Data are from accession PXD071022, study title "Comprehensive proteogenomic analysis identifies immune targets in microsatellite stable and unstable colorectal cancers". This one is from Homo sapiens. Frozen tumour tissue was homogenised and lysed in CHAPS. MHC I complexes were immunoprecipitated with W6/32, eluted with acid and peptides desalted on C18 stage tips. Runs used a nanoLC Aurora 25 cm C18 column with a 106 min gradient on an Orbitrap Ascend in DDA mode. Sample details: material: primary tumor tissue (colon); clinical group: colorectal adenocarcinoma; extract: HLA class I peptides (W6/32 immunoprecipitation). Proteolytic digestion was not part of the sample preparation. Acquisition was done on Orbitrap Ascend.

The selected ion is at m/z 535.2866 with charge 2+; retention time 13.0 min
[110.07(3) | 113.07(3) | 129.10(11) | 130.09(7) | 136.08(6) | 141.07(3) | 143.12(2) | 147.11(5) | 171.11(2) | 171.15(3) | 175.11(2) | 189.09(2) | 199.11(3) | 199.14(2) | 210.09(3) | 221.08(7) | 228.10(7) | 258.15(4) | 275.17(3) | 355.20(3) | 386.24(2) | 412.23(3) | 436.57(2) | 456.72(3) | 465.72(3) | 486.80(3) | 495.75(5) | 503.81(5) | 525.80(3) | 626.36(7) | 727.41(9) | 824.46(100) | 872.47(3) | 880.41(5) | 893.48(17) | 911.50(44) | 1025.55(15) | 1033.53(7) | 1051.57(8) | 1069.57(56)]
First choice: GTSPTITHQK, probability 0.99
Modifications: none
Elemental formula: C45H76N14O16
Calculated mass: 1068.5564 Da
Precursor mass error: +2.1 ppm
Share of listed intensity explained: 61%
Bond coverage: 7 of 9
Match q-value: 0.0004
Protein match: Insulin receptor substrate 1 (IRS1, P35568)
Position in protein: 529-538
Taxon: Homo sapiens
Neutral mass: 1068.559 Da
Order not shown by the fragments: G1-T2, I6-T7
Peaks accounted for:
[110.07(3) immonium H | 113.07(3) unknown | 129.10(11) y1-H2O | 130.09(7) y1-NH3 | 136.08(6) unknown | 141.07(3) b2-H2O | 143.12(2) unknown | 147.11(5) y1 | 171.11(2) internal-PT-CO | 171.15(3) unknown | 175.11(2) unknown | 189.09(2) internal-TS | 199.11(3) internal-PT | 199.14(2) unknown | 210.09(3) unknown | 221.08(7) unknown | 228.10(7) b3-H2O | 258.15(4) y2-NH3 | 275.17(3) y2 | 355.20(3) y6-H2O^2+ | 386.24(2) unknown | 412.23(3) y3 | 436.57(2) unknown | 456.72(3) unknown | 465.72(3) unknown | 486.80(3) unknown | 495.75(5) unknown | 503.81(5) unknown | 525.80(3) unknown | 626.36(7) y5 | 727.41(9) y6 | 824.46(100) y7 | 872.47(3) unknown | 880.41(5) unknown | 893.48(17) y8-H2O | 911.50(44) y8 | 1025.55(15) unknown | 1033.53(7) unknown | 1051.57(8) unknown | 1069.57(56) unknown]